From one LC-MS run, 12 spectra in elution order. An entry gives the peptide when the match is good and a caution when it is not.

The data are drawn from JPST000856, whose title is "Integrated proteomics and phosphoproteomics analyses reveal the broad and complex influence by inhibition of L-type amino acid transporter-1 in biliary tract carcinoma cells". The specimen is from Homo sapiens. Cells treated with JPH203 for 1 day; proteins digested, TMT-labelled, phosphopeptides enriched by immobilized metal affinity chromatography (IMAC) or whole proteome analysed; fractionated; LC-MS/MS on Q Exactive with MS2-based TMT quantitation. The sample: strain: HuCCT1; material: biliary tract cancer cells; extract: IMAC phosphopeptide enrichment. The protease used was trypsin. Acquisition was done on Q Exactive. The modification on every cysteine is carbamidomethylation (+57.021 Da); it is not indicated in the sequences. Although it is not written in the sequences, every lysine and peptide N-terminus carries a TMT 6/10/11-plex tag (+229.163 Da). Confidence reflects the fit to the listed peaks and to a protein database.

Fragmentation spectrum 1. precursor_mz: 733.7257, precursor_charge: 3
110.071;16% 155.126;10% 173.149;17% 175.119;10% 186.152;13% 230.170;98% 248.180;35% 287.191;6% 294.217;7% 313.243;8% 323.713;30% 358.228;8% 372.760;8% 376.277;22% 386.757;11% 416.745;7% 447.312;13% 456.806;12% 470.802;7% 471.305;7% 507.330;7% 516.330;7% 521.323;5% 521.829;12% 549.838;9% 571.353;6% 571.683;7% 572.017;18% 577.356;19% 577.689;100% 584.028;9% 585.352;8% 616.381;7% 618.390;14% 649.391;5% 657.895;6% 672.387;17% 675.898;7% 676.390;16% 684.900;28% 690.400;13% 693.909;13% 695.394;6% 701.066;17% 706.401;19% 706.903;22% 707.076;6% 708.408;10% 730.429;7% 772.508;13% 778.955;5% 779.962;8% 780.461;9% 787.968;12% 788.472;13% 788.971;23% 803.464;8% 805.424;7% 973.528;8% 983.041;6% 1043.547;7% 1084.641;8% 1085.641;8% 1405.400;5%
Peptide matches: {"GAGKPATGPT[Phospho]NSSSAK as its M+1 isotope": "30%", "GAGKPATGPTNSSS[Phospho]AK as its M+1 isotope": "30%", "GAGKPATGPT[Phospho]N[Deamidated]SSSAK": "20%"}
Peaks accounted for (first sequence):
230.170 → whole tag
287.191 → b1
358.228 → b2
376.277 → y1
386.757 → b4^2+
447.312 → y2
470.802 → b6^2+
471.305 → b6^2+ iso1
516.330 → y3-H2O
521.323 → b7^2+
521.829 → b7^2+ iso1
549.838 → b8^2+
690.400 → y5-H2O
708.408 → y5
772.508 → b4
805.424 → y6-NH3

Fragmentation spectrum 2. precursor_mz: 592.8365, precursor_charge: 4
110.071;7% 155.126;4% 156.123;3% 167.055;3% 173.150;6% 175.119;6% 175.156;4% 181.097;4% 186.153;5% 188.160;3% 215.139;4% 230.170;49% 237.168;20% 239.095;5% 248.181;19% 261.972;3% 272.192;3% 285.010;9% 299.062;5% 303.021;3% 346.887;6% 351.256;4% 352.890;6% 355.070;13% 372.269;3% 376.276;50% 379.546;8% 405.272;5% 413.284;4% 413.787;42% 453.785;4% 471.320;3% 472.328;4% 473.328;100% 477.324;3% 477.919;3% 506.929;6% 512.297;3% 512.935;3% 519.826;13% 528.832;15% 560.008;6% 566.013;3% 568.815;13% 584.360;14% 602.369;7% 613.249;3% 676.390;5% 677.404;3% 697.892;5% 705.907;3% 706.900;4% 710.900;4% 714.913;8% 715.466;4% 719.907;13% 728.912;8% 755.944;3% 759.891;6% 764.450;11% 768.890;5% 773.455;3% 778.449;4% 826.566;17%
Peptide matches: {"KRTPN[Deamidated]ET[Phospho]TSVLEPK": "65%", "KRT[Phospho]PNETTSVLEPK as its M+1 isotope": "5%"}
Peaks accounted for (first sequence):
230.170 → whole tag
237.168 → y2^2+
352.890 → b5^3+
372.269 → b2^2+
376.276 → y1
413.787 → b3-H2O^2+
471.320 → b4^2+
473.328 → y2
519.826 → b5-H2O^2+
528.832 → b5^2+
584.360 → y3-H2O
602.369 → y3
728.912 → b9-H3PO4^2+
768.890 → b9-H2O^2+
778.449 → b10-H3PO4^2+
826.566 → b3-H2O

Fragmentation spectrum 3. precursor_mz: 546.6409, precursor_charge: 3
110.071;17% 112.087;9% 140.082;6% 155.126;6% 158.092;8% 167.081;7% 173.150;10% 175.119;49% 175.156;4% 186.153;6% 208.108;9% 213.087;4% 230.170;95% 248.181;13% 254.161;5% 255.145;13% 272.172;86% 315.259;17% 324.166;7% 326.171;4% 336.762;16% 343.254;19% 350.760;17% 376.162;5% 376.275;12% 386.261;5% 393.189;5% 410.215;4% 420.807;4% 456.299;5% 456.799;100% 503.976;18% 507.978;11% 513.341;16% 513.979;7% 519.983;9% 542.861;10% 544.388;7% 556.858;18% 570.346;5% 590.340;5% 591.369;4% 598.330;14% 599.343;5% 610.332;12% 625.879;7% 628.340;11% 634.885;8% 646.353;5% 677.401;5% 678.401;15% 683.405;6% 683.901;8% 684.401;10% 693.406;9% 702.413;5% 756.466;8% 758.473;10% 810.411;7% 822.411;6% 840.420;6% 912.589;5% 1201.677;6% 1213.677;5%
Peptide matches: {"IKPN[Deamidated]LS[Phospho]SSPR": "75%"}
Peaks accounted for:
112.087 → R-NH3 immonium
158.092 → y1-NH3
175.119 → y1
213.087 → PN[Deamidated] internal
230.170 → whole tag
254.161 → y2-H2O
255.145 → y2-NH3
272.172 → y2
315.259 → a1
326.171 → PN[Deamidated]L internal
343.254 → b1
350.760 → b2^2+
456.799 → b4^2+
513.341 → b5^2+
513.979 → parent-H3PO4^3+
570.346 → KPN[Deamidated] internal
591.369 → b7-H3PO4^2+
599.343 → y9-H3PO4^2+
628.340 → y6-H3PO4
634.885 → b8-H3PO4^2+
683.405 → b9-H3PO4^2+
683.901 → b9-H3PO4^2+ iso1
684.401 → b9-H3PO4^2+ iso2
840.420 → y8-H3PO4
912.589 → b4

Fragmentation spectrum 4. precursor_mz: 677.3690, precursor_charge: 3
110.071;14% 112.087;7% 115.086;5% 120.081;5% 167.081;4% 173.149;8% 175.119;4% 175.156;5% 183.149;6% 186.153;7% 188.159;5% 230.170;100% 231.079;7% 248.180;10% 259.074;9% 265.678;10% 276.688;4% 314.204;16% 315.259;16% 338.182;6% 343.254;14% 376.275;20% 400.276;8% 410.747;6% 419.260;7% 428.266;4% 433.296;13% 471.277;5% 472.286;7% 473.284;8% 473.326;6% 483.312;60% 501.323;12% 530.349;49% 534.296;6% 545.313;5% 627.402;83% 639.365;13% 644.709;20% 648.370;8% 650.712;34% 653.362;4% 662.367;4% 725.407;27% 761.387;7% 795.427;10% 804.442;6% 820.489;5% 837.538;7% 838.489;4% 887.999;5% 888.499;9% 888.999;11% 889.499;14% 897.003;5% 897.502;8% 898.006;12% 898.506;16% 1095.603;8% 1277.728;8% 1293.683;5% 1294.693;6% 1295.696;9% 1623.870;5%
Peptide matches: {"IGT[Phospho]PTRPCPLPPGK as its M+1 isotope": "65%", "IGTPT[Phospho]RPCPLPPGK as its M+1 isotope": "35%"}
Too few site-determining ions to place the modification firmly.
Peaks accounted for (first sequence):
112.087 → R-NH3 immonium
230.170 → whole tag
265.678 → y3^2+
314.204 → y4^2+
315.259 → a1
343.254 → b1
376.275 → y1
400.276 → b2
419.260 → b6-H3PO4^2+
433.296 → y2
483.312 → b3-H3PO4
530.349 → y3
627.402 → y4
837.538 → y6

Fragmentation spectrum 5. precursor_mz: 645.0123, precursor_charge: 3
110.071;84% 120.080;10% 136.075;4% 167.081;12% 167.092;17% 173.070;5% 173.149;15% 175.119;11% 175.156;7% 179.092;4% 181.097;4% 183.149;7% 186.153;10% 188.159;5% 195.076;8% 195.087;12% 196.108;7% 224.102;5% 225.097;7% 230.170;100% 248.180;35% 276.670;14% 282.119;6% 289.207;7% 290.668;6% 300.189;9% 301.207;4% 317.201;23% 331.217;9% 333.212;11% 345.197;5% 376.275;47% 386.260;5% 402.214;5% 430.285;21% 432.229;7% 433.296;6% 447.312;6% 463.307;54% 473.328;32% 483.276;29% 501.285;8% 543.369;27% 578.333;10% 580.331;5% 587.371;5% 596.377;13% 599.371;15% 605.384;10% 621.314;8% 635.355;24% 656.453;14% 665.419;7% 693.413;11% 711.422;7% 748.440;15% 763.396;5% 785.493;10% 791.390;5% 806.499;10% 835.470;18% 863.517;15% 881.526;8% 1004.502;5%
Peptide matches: {"SPSPLLGHS[Phospho]LGN[Deamidated]SK": "80%"}
Peaks accounted for:
110.071 → H immonium
230.170 → whole tag
289.207 → a1
317.201 → b1
376.275 → y1
386.260 → a2
463.307 → y2
483.276 → b3-H2O
501.285 → b3
578.333 → y3
580.331 → b4-H2O
635.355 → y4
693.413 → b5-H2O
711.422 → b5
748.440 → y5
806.499 → b6-H2O
863.517 → b7-H2O
881.526 → b7

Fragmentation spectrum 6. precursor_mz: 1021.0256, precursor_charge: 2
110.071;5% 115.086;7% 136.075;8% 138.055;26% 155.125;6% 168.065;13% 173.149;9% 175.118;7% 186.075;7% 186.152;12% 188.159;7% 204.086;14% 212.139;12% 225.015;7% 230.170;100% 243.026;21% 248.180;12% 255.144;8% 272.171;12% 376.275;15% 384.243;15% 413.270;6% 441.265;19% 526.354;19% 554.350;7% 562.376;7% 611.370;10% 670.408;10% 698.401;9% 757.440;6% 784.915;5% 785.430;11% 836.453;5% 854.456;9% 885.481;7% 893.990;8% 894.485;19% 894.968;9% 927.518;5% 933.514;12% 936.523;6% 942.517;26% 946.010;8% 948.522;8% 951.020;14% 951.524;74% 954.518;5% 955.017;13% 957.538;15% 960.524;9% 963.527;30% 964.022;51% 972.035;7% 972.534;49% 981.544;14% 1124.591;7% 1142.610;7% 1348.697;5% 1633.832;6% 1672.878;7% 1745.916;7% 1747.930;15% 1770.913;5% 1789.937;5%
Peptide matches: {"PGGLGSSSLYGLGAS[Phospho]RPR": "65%", "PGGLGSSS[Phospho]LYGLGASRPR": "20%"}
Too few site-determining ions to place the modification firmly.
Peaks accounted for (first sequence):
136.075 → Y immonium
175.118 → y1
230.170 → whole tag
255.144 → y2-NH3
272.171 → y2
384.243 → b2
413.270 → a3
441.265 → b3
526.354 → a4
554.350 → b4
611.370 → b5
670.408 → a6
698.401 → b6
757.440 → a7
785.430 → b7
836.453 → b16-H3PO4^2+
854.456 → b8-H2O
972.035 → parent-H3PO4^2+

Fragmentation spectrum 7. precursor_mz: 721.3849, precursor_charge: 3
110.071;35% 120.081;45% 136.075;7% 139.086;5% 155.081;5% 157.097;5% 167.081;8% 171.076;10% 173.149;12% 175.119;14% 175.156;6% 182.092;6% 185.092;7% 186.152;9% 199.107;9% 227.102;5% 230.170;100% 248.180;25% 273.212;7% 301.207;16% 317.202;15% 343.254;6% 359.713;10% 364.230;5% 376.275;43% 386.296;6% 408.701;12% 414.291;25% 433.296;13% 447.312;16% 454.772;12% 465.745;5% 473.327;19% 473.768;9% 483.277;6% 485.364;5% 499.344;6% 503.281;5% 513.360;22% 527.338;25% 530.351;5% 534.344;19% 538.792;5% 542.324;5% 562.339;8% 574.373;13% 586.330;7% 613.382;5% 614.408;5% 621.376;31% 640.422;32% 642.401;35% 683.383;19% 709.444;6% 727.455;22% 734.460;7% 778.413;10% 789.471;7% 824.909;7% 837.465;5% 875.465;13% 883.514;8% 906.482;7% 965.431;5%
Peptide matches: {"SPILSSS[Phospho]ASTSTLSSAK": "35%", "SPILSS[Phospho]SASTSTLSSAK": "30%", "SPILSSSAS[Phospho]TSTLSSAK": "15%", "SPILSSSAST[Phospho]STLSSAK": "10%"}
Too few site-determining ions to place the modification firmly.
Peaks accounted for (first sequence):
230.170 → whole tag
317.202 → b1
376.275 → y1
447.312 → y2
499.344 → a3
527.338 → b3
534.344 → y3
621.376 → y4
640.422 → b4
709.444 → b5-H2O
727.455 → b5
734.460 → y5
883.514 → b7-H3PO4

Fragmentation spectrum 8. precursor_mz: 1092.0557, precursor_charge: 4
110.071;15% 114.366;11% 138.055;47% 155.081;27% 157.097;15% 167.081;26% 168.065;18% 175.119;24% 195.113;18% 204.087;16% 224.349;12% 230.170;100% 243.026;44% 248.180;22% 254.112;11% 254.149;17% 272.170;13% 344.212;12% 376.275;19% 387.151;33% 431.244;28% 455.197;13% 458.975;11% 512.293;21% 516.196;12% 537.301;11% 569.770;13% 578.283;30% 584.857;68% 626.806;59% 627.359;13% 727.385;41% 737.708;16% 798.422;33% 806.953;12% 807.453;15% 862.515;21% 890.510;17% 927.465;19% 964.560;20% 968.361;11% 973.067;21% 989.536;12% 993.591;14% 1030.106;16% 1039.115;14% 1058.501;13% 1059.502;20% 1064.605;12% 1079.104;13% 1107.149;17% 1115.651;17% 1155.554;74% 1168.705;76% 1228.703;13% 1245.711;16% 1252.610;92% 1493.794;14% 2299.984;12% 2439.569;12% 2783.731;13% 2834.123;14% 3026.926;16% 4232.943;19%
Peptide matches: {"NSPVTKT[Phospho]PPRDLPTIPGVTSPSSDEPPMEASQSHLR as its M+1 isotope": "65%", "NSPVT[Phospho]KTPPRDLPTIPGVTSPSSDEPPMEASQSHLR as its M+1 isotope": "10%"}
Too few site-determining ions to place the modification firmly.
Peaks accounted for (first sequence):
110.071 → H immonium
155.081 → PG internal
157.097 → GV internal
175.119 → y1
195.113 → PP internal
230.170 → whole tag
254.149 → PGV internal
344.212 → b1
387.151 → PSSD internal
431.244 → b2
455.197 → EPPM internal
512.293 → y4
516.196 → PSSDE internal
569.770 → y10-NH3^2+
578.283 → y10^2+
584.857 → b7-H3PO4^2+
626.806 → y11^2+
627.359 → b4
727.385 → y6
798.422 → y7
927.465 → y8
973.067 → b14-H3PO4^2+
1058.501 → y9
1059.502 → y9 iso1
1155.554 → y10
1168.705 → b7-H3PO4
1252.610 → y11

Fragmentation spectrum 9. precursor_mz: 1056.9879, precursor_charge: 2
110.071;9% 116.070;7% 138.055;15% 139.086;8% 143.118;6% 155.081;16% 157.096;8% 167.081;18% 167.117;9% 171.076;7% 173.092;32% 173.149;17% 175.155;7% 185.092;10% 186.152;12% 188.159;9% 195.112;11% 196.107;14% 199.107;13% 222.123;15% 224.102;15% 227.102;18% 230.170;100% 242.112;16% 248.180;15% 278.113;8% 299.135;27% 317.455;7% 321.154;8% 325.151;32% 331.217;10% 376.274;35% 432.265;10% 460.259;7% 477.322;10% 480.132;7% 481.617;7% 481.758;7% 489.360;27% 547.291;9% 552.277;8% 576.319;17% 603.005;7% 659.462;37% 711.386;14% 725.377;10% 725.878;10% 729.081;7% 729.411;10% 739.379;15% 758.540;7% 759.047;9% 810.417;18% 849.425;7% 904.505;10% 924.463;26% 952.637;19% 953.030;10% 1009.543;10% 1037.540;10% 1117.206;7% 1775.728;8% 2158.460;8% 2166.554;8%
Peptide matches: {"TTSGYAGGLSSAYGGLTS[Phospho]PG": "60%", "TTSGYAGGLS[Phospho]SAYGGLTSPG": "15%", "TTSGYAGGLSS[Phospho]AYGGLTSPG": "10%"}
Too few site-determining ions to place the modification firmly.
Peaks accounted for (first sequence):
155.081 → y2-H2O
173.092 → y2
230.170 → whole tag
242.112 → y3-H3PO4
331.217 → b1
432.265 → b2
576.319 → b4
711.386 → a5
739.379 → b5
810.417 → b6
849.425 → b7-H2O
924.463 → b8
1009.543 → a9
1037.540 → b9

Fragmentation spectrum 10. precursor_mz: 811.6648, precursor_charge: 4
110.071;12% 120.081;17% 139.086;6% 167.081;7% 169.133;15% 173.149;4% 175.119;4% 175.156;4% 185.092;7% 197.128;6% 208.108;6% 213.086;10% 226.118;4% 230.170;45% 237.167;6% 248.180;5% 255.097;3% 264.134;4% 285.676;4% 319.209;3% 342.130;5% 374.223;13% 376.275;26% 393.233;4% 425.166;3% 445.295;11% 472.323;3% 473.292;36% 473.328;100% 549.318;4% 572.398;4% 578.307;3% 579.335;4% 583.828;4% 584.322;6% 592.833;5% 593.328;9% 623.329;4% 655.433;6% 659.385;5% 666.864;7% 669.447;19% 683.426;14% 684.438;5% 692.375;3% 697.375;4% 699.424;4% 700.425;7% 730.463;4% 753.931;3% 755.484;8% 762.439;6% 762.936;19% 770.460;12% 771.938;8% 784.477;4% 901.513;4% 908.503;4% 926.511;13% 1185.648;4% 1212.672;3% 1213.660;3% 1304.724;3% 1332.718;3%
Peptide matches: {"GSVPLSSS[Phospho]PPATHFPDETEITNPVPK as its M+1 isotope": "55%", "GSVPLSS[Phospho]SPPATHFPDETEITNPVPK as its M+1 isotope": "10%", "GSVPLSSSPPATHFPDETEIT[Phospho]NPVPK as its M+1 isotope": "10%"}
Too few site-determining ions to place the modification firmly.
Peaks accounted for (first sequence):
110.071 → H immonium
120.081 → F immonium
169.133 → VP-CO internal
185.092 → PD-CO internal
197.128 → VP internal
213.086 → PD internal
230.170 → whole tag
237.167 → y2^2+
342.130 → PDE internal
374.223 → b2
376.275 → y1
445.295 → a3
473.292 → b3
473.328 → y2
572.398 → y3
655.433 → a5
669.447 → y4
683.426 → b5
770.460 → b6
926.511 → b8-H3PO4

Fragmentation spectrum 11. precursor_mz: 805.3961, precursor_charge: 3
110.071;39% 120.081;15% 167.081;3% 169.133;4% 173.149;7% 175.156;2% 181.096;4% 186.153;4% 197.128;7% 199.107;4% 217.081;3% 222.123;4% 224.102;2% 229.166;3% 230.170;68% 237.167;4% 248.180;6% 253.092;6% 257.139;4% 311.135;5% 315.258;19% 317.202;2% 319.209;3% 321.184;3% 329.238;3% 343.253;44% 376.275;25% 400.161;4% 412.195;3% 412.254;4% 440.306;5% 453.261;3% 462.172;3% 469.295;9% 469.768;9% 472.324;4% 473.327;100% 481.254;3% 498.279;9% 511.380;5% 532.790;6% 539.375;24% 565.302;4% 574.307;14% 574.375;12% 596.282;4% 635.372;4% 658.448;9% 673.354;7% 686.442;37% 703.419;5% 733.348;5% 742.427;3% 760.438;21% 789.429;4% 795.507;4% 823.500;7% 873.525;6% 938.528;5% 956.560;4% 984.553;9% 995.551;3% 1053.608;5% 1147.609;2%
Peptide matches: {"IPVFHN[Deamidated]GS[Phospho]T[Phospho]PTLGETPK": "90%"}
Peaks accounted for:
110.071 → H immonium
120.081 → F immonium
169.133 → PV-CO internal
181.096 → PT-H2O internal
197.128 → PV internal
199.107 → PT internal
230.170 → whole tag
237.167 → y2^2+
253.092 → HN[Deamidated] internal
315.258 → a1
343.253 → b1
376.275 → y1
400.161 → FHN[Deamidated] internal
412.254 → b5^2+
440.306 → b2
469.768 → b6^2+
473.327 → y2
481.254 → PVFH internal
498.279 → b7^2+
511.380 → a3
532.790 → b8-H3PO4^2+
539.375 → b3
574.375 → y3
596.282 → PVFHN[Deamidated] internal
658.448 → a4
686.442 → b4
703.419 → y4
742.427 → y5-H2O
760.438 → y5
795.507 → a5
823.500 → b5
873.525 → y6
938.528 → b6
956.560 → y7-H2O
995.551 → b7
1053.608 → y8-H2O

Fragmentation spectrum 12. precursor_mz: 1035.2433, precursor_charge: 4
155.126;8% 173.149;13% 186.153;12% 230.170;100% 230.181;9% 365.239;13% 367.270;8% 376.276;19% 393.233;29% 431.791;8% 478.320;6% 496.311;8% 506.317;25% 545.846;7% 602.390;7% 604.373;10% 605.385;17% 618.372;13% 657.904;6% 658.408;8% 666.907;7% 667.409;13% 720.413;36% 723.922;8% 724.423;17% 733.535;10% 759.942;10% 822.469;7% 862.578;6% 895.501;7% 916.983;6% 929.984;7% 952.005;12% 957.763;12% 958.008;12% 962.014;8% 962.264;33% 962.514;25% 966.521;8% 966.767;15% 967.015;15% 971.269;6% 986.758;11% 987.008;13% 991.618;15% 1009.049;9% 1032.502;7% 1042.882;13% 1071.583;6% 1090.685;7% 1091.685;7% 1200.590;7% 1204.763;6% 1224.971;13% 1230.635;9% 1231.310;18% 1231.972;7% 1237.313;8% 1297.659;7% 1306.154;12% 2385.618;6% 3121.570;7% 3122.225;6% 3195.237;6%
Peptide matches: {"YLVDGTKPNAGS[Phospho]EEIS[Phospho]S[Phospho]EDDELVEEKK": "95%"}
Peaks accounted for:
230.170 → whole tag
365.239 → a1
367.270 → y2^2+
376.276 → y1
393.233 → b1
431.791 → y3^2+
478.320 → a2
496.311 → y4^2+
506.317 → b2
545.846 → y5^2+
602.390 → y6^2+
605.385 → b3
618.372 → b7^2+
720.413 → b4
723.922 → b9^2+
724.423 → y8^2+
733.535 → y2
822.469 → b12-H3PO4^2+
862.578 → y3
991.618 → y4
1090.685 → y5
1091.685 → y5 iso1